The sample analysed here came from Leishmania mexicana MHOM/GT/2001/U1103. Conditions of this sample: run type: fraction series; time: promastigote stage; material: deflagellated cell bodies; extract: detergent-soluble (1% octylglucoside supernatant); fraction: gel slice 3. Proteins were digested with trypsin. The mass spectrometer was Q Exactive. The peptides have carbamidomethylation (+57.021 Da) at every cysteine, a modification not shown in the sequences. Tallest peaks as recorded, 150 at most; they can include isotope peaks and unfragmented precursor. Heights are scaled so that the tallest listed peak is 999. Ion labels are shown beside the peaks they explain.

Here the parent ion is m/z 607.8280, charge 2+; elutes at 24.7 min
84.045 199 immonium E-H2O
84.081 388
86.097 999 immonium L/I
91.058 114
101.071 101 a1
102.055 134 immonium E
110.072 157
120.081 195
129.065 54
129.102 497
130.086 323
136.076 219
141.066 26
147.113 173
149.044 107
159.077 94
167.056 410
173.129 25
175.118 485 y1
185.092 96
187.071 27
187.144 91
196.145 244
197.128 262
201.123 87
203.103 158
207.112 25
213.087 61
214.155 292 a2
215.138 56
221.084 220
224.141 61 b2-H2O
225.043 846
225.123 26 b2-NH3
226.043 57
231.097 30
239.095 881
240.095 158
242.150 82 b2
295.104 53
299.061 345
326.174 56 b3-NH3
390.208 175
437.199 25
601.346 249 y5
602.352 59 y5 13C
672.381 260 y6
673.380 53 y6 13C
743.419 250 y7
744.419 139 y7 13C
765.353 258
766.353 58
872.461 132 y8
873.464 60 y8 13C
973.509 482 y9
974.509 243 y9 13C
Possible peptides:
* QLTEAAGQLQR	99%
Formula: C50H87N17O18
Calculated monoisotopic mass: 1213.6415 Da
Precursor mass error: -0.0 ppm
Intensity explained: 38%
Protein: GRIP domain-containing protein (LMXM_32_2670, E9B4A7)
Organism: Leishmania mexicana
Measured neutral mass: 1213.641 Da
Order not fixed by the main ion series: Q1-L2, G7-Q10